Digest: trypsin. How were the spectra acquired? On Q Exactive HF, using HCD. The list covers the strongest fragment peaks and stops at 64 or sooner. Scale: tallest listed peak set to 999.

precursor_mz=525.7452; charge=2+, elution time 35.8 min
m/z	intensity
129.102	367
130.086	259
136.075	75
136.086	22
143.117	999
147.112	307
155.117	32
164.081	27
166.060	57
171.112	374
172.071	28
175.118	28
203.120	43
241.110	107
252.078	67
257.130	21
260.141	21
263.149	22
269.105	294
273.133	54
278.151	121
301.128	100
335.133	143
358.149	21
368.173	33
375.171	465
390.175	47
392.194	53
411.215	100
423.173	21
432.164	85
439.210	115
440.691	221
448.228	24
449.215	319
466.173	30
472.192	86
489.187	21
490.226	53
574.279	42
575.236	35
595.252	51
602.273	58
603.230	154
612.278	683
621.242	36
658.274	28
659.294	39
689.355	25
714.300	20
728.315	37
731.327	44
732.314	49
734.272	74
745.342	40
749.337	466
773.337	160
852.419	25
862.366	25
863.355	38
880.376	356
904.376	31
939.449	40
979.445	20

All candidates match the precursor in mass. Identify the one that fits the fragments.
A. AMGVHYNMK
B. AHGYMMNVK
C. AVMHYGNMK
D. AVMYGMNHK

C, sequence AVMHYGNMK.

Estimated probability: 0.99
Ions assigned:
m/z 147.11: y1
m/z 278.15: y2
m/z 392.19: y3
m/z 449.22: y4
m/z 612.28: y5
m/z 749.34: y6
m/z 375.17: y6(2+)
m/z 880.38: y7
m/z 440.69: y7(2+)
m/z 979.45: y8
m/z 490.23: y8(2+)
m/z 171.11: b2
m/z 439.21: b4
m/z 602.27: b5
m/z 659.29: b6
m/z 773.34: b7
m/z 904.38: b8
m/z 129.10: y1-18
m/z 130.09: y1-17
m/z 260.14: y2-18
m/z 595.25: y5-17
m/z 732.31: y6-17
m/z 863.36: y7-17
m/z 143.12: a2
m/z 411.22: a4
m/z 574.28: a5
m/z 745.34: a7
m/z 172.07: int GN
m/z 241.11: int MH-28
m/z 269.11: int MH
m/z 273.13: int HY-28
m/z 301.13: int HY
m/z 335.13: int YGN
m/z 358.15: int HYG
m/z 368.17: int VMH
m/z 432.16: int MHY
m/z 466.17: int YGNM
m/z 472.19: int HYGN
m/z 489.19: int MHYG
m/z 136.08: imm. Y